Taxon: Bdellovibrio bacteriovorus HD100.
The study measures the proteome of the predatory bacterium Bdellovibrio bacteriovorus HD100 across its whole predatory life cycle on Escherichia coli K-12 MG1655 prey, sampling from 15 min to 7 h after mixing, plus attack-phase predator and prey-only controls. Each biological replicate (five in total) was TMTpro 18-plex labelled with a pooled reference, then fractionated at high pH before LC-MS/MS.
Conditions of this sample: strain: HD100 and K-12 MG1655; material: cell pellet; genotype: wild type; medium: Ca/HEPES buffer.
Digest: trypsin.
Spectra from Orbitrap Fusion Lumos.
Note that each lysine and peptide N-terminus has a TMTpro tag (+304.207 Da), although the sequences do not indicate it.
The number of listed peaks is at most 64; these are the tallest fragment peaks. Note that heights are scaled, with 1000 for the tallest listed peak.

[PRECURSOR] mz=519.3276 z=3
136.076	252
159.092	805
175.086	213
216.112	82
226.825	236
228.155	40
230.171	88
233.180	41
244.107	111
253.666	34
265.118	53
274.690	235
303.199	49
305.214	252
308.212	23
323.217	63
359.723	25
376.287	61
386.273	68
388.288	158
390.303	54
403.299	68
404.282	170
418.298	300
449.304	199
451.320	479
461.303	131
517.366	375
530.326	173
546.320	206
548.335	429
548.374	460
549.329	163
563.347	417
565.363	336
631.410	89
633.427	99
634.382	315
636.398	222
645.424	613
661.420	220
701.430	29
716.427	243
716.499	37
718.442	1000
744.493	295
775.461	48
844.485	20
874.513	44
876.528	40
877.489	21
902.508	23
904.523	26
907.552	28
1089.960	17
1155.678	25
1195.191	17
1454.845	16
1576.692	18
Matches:
  LVQVYTPK	99%
Mods: only the fixed ones; Elemental formula: C61[13C]14H124N12[15N]4O18; Calculated mass: 1554.9631 Da; Precursor error: -1.3 ppm; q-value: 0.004; Source protein: Type I restriction-modification system, S subunit (hsdS, Q6MH62); Residues: 150-157; Neutral mass: 1554.961 Da; Order not fixed by the main ion series: none
Identified fragments: 451.320 y1, 548.374 y2, 274.690 y2^2, 418.298 b1, 517.366 b2, 645.424 b3, 744.493 b4, 907.552 b5, 631.410 y3-18, 390.303 a1, 716.499 a4, 136.076 immonium Y, 305.214 cleaved tag